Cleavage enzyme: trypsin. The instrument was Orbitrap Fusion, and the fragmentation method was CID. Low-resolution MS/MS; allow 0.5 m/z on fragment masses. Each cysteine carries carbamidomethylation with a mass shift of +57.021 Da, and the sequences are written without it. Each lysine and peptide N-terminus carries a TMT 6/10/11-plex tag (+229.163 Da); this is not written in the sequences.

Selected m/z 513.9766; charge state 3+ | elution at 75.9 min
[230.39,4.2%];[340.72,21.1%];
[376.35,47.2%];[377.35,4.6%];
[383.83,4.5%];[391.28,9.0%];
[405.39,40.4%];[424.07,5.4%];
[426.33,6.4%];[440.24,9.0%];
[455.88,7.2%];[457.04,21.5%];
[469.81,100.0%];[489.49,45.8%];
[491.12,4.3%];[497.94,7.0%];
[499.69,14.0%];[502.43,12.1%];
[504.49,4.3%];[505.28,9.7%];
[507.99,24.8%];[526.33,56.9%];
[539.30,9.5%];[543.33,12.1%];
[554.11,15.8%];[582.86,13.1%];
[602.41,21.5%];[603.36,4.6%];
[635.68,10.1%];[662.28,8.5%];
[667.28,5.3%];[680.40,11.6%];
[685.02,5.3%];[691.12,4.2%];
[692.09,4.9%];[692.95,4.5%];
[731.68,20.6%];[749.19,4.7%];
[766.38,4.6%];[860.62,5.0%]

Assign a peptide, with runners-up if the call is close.
ALEHEELLK
How sure: very high
Lower-ranked matches: none

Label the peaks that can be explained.
340.72 -> b4++, 376.35 -> y1, 377.35 -> y1 13C, 405.39 -> b5++, 469.81 -> b6++, 489.49 -> y2, 499.69 -> y6++, 507.99 -> p-H2O+++, 526.33 -> b7++, 543.33 -> b3, 582.86 -> b8++, 602.41 -> y3, 603.36 -> y3 13C, 680.40 -> b4, 731.68 -> y4, 860.62 -> y5

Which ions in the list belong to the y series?
y1, y2, y3, y4, y5 and y6.

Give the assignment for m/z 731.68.
The peak at m/z 731.68 is y4: the last 4 residues (ELLK), charge 1+.

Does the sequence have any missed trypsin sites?
Zero missed sites.

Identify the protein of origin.
Uncharacterized protein (PAPYR_1859, A0ABQ8URG2), residues 201 to 209.